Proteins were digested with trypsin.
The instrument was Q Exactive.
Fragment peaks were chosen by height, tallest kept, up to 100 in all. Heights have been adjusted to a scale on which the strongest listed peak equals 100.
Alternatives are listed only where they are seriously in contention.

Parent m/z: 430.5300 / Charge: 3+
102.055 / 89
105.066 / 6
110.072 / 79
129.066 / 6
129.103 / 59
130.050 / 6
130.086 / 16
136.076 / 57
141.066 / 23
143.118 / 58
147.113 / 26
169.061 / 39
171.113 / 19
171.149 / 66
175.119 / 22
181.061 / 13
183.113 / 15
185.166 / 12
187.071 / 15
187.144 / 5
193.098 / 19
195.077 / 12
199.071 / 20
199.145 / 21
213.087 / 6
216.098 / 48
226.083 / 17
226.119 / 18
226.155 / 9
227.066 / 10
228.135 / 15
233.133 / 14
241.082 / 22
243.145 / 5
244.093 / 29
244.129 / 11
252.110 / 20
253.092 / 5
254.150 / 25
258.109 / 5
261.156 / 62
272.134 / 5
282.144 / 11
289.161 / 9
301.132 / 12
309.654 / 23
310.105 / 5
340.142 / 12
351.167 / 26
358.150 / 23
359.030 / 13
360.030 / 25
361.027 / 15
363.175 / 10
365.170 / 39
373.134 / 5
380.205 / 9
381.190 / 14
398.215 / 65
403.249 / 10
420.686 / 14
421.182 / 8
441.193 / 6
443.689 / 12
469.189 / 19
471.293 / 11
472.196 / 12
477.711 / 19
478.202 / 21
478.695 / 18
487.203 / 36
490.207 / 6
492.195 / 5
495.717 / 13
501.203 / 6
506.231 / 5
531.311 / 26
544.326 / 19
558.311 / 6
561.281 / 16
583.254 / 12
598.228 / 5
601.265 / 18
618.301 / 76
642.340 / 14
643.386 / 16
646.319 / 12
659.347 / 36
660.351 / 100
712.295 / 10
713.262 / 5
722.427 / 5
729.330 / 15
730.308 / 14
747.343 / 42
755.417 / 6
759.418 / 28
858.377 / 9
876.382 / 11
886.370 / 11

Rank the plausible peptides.
EGLNEEGYHNK
Match confidence: secure

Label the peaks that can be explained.
y(1) at 147.113; y(2) at 261.156; y(3) at 398.215; y(4) at 561.281; y(5) at 618.301; y(5)^2 at 309.654; y(6) at 747.343; y(7) at 876.382; y(8)^2 at 495.717; b(2) at 187.071; y(1)-H2O at 129.103; y(1)-NH3 at 130.086; y(2)-H2O at 243.145; y(2)-NH3 at 244.129; y(3)-H2O at 380.205; y(3)-NH3 at 381.190; y(6)-H2O at 729.330; y(6)-H2O^2 at 365.170; y(7)-H2O at 858.377; y(8)-NH3^2 at 487.203; b(2)-H2O at 169.061; b(3)-H2O at 282.144; a(1) at 102.055; int. GYH at 358.150; int. NEE at 373.134; int. GYHN at 472.196; imm H at 110.072; imm Y at 136.076

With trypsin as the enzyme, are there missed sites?
None were missed.

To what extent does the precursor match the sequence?
The calculated m/z is 430.5301, so the error is -0.2 ppm.

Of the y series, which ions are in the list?
y1, y2, y3, y4, y5, y6, y7 and y8.

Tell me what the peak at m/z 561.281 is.
The m/z 561.281 peak is y(4), meaning the last 4 residues (YHNK), charge 1+.